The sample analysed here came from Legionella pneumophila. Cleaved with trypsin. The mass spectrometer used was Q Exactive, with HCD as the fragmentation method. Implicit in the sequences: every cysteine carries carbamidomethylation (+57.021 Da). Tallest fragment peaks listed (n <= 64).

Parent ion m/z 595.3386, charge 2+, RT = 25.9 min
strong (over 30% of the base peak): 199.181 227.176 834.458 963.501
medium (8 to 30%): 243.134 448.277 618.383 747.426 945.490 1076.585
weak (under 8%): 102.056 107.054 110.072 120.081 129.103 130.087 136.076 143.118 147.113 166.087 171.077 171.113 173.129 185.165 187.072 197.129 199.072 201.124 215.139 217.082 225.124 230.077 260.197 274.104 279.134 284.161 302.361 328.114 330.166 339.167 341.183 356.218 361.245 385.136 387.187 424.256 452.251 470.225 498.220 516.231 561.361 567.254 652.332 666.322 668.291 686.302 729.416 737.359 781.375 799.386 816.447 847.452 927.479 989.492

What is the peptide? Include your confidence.
LLESEGLSTIK
Estimated probability: 0.99

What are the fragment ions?
102.06 E immonium, 129.10 y1-H2O, 130.09 y1-NH3, 143.12 internal GL-CO, 147.11 y1, 171.11 internal GL, 173.13 internal LS-CO, 187.07 internal EG, 197.13 internal TI-H2O, 199.07 internal ES-H2O, 199.18 a2, 201.12 internal LS, 215.14 internal TI, 217.08 internal ES, 225.12 internal LE-H2O, 227.18 b2, 243.13 internal LE, 260.20 y2, 274.10 internal SEG, 330.17 internal LES, 356.22 b3, 361.25 y3, 387.19 internal SEGL, 448.28 y4, 561.36 y5, 618.38 y6, 729.42 y7-H2O, 747.43 y7, 816.45 y8-H2O, 834.46 y8, 945.49 y9-H2O, 963.50 y9, 1076.59 y10

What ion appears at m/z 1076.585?
The identity of the m/z 1076.585 peak is y10: the last 10 residues (LESEGLSTIK), charge 1+.

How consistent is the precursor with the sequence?
Using the theoretical m/z of 595.3374, one obtains an error of +2.1 ppm.

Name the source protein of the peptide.
IcmB protein (icmB, Q6QG64), residues 324 to 334; the same sequence is also encoded elsewhere (other genes: 3).